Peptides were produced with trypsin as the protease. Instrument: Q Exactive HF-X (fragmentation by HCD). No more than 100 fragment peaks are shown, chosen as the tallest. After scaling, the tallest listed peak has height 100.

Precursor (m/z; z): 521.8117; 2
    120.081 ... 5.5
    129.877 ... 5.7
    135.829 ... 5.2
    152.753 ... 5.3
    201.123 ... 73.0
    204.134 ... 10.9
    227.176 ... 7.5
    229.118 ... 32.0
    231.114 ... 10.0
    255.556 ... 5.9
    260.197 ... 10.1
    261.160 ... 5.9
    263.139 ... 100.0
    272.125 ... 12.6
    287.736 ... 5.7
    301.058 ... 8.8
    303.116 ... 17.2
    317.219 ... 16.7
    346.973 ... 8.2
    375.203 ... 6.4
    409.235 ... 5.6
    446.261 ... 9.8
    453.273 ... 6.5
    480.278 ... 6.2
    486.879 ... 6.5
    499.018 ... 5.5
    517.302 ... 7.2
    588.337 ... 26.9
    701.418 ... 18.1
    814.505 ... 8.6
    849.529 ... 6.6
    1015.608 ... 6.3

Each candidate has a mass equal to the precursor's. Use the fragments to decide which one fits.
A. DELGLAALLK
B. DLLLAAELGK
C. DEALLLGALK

DLLLAAELGK, labeled B. Tally of matched b and y ions: 1 for A, 8 for B and 1 for C.

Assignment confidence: very strong
Fragment ions: {"201.123": "a2", "204.134": "y2", "227.176": "internal LL", "229.118": "b2", "272.125": "internal AAE", "317.219": "y3", "446.261": "y4", "517.302": "y5", "588.337": "y6", "701.418": "y7", "814.505": "y8"}